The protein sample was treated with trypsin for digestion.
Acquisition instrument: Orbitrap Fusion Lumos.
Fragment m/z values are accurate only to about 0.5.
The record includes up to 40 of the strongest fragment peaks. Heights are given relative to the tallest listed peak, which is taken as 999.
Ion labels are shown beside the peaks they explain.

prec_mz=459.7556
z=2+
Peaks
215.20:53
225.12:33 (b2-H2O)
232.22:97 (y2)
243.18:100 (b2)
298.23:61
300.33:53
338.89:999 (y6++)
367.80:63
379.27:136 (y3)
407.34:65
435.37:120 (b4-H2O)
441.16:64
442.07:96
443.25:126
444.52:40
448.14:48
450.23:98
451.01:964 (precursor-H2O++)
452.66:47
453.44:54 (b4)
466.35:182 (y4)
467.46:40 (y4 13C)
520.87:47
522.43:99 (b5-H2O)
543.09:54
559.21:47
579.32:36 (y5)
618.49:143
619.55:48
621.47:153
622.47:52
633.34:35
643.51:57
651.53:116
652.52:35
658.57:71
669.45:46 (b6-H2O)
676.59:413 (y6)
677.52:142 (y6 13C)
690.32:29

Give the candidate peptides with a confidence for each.
ELPLSFGR
Confidence: near certain
Not ruled out: nothing close

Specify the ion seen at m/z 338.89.
m/z 338.89 = y6++; the last 6 residues (PLSFGR), charge 2+.

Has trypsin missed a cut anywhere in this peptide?
No, none.

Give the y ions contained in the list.
y2, y3, y4, y5 and y6.